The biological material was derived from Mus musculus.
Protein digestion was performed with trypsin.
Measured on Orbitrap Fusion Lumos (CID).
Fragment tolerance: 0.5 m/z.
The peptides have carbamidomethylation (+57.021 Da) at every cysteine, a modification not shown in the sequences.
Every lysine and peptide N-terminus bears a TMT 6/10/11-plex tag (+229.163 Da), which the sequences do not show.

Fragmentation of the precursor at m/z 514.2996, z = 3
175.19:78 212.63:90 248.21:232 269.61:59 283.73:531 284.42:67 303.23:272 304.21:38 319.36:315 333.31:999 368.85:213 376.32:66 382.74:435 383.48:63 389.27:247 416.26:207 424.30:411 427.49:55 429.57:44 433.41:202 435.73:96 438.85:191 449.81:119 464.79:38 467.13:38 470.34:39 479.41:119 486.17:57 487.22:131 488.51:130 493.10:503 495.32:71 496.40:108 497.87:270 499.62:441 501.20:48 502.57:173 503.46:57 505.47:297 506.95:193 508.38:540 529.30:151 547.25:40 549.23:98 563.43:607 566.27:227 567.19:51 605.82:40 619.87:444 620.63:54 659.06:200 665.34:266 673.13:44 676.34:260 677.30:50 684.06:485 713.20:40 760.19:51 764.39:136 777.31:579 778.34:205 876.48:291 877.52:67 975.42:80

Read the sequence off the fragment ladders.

The precursor at m/z 514.2996, charge 3+, has a neutral mass of 1539.877 Da.

y ions read from the C-terminal end; the starting point is water plus a proton (19.018):
y1 175.19: +156.17 = R
y2 303.23: +128.04 = Q
y3 416.26: +113.03 = L/I
y4 529.30: +113.04 = L/I
y5 676.34: +147.04 = maybe F, or M(+15.99)
y6 777.31: +100.97 = T
y7 876.48: +99.17 = V
y8 975.42: +98.94 = V
Whole peptide (MH+) minus the last y ion: 565.46 = a gap of unknown composition

b series, N-terminal residue first, counted from a proton (1.007):
b2 424.30: +423.29 = perhaps G + H, or P + P, after taking off the terminal +229.16 (order unknown)
b3 495.32: +71.02 = A
b4 566.27: +70.95 = A
b5 665.34: +99.07 = V
b6 764.39: +99.05 = V

Together the steps give <423.29>AAVVT<147.04>LLQR, with each open stretch written as its mass. Any L could be I.

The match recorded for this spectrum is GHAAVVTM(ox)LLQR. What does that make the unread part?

- (tmt)-GH: calculated 423.243, observed 423.29
- M(ox): calculated 147.035, observed 147.04
The peptide's calculated mass is 1539.876 Da.

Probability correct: 99%
Fragment assignments: 175.19 (y1) | 212.63 (b2²⁺) | 248.21 (b3²⁺) | 283.73 (b4²⁺) | 303.23 (y2) | 333.31 (b5²⁺) | 382.74 (b6²⁺) | 389.27 (y6²⁺) | 416.26 (y3) | 424.30 (b2) | 433.41 (b7²⁺) | 438.85 (y7²⁺) | 479.41 (y8-H2O²⁺) | 488.51 (y8²⁺) | 495.32 (b3) | 497.87 (b8-H2O²⁺) | 506.95 (b8²⁺) | 508.38 (prec-H2O³⁺) | 529.30 (y4) | 563.43 (b9²⁺) | 566.27 (b4) | 567.19 (b4 13C) | 619.87 (b10²⁺) | 665.34 (b5) | 676.34 (y5) | 677.30 (y5 13C) | 684.06 (b11²⁺) | 764.39 (b6) | 777.31 (y6) | 778.34 (y6 13C) | 876.48 (y7) | 877.52 (y7 13C) | 975.42 (y8)